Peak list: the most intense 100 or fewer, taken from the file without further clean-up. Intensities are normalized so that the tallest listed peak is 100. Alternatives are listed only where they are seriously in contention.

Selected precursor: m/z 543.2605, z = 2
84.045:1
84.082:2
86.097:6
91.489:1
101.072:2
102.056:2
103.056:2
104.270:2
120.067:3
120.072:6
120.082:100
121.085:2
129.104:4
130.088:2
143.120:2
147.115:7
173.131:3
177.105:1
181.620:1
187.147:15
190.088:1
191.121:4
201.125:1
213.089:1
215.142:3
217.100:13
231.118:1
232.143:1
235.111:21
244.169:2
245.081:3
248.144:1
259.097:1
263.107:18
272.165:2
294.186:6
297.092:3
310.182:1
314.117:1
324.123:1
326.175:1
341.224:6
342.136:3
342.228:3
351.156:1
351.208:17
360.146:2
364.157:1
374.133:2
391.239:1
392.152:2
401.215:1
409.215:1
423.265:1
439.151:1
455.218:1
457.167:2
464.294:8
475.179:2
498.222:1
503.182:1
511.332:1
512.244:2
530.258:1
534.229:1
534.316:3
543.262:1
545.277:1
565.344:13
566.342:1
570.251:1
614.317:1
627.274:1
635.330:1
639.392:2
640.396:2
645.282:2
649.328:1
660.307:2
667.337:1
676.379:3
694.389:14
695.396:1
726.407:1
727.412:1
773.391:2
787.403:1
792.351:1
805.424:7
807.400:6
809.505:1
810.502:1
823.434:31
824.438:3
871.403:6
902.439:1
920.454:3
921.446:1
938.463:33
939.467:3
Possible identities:
1) FDEETLGFK - confident
Mods: none; Elemental formula: C50H72N10O17; Monoisotopic mass: 1084.5077 Da; Matched intensity: 75%; Backbone bonds with an ion: 8 of 8; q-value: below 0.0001; Stretches of unproven order: none
Fragment matches:
120.082 imm. F
938.463 y(8)
823.434 y(7)
235.111 a(2)
263.107 b(2)
351.208 y(3)
187.147 TL-CO internal
694.389 y(6)
565.344 y(5)
464.294 y(4)
805.424 y(7)-H2O
147.115 y(1)
86.097 imm. L/I
294.186 y(2)
129.104 y(1)-H2O
920.454 y(8)-H2O
939.467 y(8) M+1
245.081 DE internal
676.379 y(6)-H2O
824.438 y(7) M+1
342.136 EET-H2O internal
215.142 TL internal
130.088 y(1)-NH3
84.082 imm. K-NH3
392.152 b(3)
102.056 imm. E
475.179 DEET internal
121.085 imm. F M+1
360.146 EET internal
272.165 TLG internal
84.045 imm. E-H2O
259.097 EE internal
695.396 y(6) M+1
364.157 a(3)
503.182 b(4)-H2O
566.342 y(5) M+1
792.351 b(7)

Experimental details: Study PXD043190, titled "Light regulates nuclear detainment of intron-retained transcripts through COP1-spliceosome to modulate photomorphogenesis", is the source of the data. The sample analysed here came from Arabidopsis thaliana. Recorded for this sample: genotype: DCS1 overexpression (YFP tag); treatment: immunoprecipitation bait DCS1 (YFP tag). Digestion was done with trypsin. MS/MS on Orbitrap Fusion, fragmentation by HCD.